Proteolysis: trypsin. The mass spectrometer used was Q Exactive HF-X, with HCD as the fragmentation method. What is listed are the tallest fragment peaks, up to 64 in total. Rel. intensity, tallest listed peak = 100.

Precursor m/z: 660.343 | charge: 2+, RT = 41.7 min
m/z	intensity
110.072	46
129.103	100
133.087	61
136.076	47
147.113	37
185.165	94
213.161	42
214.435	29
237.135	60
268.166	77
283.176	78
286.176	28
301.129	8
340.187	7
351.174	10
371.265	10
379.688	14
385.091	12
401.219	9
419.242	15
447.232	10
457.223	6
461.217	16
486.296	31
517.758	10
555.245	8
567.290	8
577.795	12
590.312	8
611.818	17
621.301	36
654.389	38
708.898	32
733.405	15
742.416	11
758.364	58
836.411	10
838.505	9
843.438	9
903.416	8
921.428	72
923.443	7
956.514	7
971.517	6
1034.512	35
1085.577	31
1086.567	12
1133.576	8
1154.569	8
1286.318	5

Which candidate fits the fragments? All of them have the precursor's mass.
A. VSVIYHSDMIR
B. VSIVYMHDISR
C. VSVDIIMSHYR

VSVIYHSDMIR, listed as A. The number of matched b and y ions is 11 for A, 6 for B and 5 for C.

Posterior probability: 0.99
Fragment annotation: imm(H) at 110.072; imm(Y) at 136.076; b3-H2O at 268.166; b3 at 286.176; y6^2 at 379.688; y3 at 419.242; y7^2 at 461.217; y8^2 at 517.758; y9^2 at 567.290; y5 at 621.301; y6 at 758.364; y7-H2O at 903.416; y7 at 921.428; y8 at 1034.512; y9 at 1133.576